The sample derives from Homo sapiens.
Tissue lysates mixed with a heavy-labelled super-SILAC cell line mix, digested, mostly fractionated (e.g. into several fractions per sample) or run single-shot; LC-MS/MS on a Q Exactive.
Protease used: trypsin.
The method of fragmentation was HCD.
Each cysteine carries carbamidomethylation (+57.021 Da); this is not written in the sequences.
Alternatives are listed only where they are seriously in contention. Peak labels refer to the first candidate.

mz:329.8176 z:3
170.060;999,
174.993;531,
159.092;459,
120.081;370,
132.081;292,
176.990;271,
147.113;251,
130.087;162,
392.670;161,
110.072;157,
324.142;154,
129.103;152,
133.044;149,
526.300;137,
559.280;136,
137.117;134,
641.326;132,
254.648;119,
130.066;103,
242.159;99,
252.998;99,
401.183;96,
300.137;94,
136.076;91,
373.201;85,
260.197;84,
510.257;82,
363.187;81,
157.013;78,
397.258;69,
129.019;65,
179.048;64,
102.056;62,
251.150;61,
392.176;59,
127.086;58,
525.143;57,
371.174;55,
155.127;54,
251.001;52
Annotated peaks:
- 102.06: E immonium
- 110.07: H immonium
- 129.10: y1-H2O
- 130.09: y1-NH3
- 133.04: C(cam) immonium
- 147.11: y1
- 159.09: W immonium
- 254.65: y4-H2O²⁺
- 260.20: y2
- 324.14: precursor-NH3³⁺
- 392.18: y6-H2O²⁺
- 392.67: y6-NH3²⁺
- 397.26: y3
- 401.18: y6²⁺
- 526.30: y4
- 641.33: y5
Putative peptide: WCN[Deamidated]EHLK
Estimated probability: 99%
PTMs: deamidation on N3
Molecular formula: C43H62N12O13S
Mass error: +3.0 ppm
Share of listed intensity explained: 37%
Observed mass: 986.431 Da